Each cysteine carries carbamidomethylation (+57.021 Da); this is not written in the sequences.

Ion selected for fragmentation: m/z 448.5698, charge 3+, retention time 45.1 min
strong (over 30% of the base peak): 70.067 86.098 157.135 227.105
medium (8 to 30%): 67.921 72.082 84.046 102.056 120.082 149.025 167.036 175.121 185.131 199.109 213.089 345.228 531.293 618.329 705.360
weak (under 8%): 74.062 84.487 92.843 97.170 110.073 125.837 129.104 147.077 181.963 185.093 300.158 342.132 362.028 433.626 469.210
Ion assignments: y1 +R (175.121), y3 +GL (345.228), y5 +GE (531.293), y6 +S (618.329), y7 +S (705.360), b2 +AL (185.131), b3 +D (300.158), a2 (157.135), internal DP-CO (185.093), internal PE-CO (199.109), internal DP (213.089), internal PE (227.105), internal DPE (342.132), imm P (70.067), imm E-H2O (84.046), imm L/I (86.098), imm E (102.056)
Possible sequences: {"ALDPEISSGEGLR": "firm"}
Molecular formula: C56H94N16O22 | Calculated mass: 1342.6729 Da | Bond coverage: 7 of 12 | Taxon: Homo sapiens | Order not fixed by the main ion series: A1-L2, P4-I6, G9-E10, G11-L12

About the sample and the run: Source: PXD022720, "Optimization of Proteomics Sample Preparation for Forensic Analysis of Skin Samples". Taxonomy: Homo sapiens. Pooled skin (3 mg) lysed in RapiGest or ProteaseMAX in ammonium bicarbonate by sonication and heating; DTT reduction, iodoacetamide alkylation, trypsin digestion 3 or 16 h at 37 or 50 °C; analysed on a Q Exactive. The sample: material: epidermal skin (pooled from donors); extract: ProteaseMAX surfactant; time: 16 h trypsin digestion; digestion temperature: 37 °C. enzyme=trypsin. Mass spectrometer: Q Exactive.